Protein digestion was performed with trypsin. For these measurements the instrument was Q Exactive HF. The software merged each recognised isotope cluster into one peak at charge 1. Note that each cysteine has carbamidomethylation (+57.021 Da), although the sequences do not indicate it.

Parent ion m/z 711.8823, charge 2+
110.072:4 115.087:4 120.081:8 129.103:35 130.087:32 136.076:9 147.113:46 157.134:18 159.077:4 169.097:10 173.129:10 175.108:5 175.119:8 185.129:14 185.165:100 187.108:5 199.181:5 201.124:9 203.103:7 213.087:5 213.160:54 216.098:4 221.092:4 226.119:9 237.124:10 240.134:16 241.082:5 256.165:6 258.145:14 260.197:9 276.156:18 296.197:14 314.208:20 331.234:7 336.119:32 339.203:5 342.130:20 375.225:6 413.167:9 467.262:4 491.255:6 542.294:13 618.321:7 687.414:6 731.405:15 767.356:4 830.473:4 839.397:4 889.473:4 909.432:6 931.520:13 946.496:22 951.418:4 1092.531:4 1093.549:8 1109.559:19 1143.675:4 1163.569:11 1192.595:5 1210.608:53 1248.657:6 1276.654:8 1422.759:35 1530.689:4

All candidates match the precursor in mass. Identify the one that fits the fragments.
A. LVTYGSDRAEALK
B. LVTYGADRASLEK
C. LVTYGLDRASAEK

A, namely LVTYGSDRAEALK. Number of matched b and y ions: 13 for A, 9 for B and 9 for C.

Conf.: confident
Peak labels: 129.103 is y1-H2O; 130.087 is y1-NH3; 136.076 is immonium Y; 147.113 is y1; 157.134 is AL-CO internal; 173.129 is VT-CO internal; 185.129 is AL internal; 185.165 is a2; 201.124 is VT internal; 213.160 is b2; 221.092 is YG internal; 260.197 is y2; 296.197 is b3-H2O; 314.208 is b3; 331.234 is y3; 687.414 is y6; 889.473 is y8; 946.496 is y9; 1092.531 is b10; 1109.559 is y10; 1163.569 is b11; 1192.595 is y11-H2O; 1210.608 is y11; 1248.657 is a12; 1276.654 is b12; 1422.759 is precursor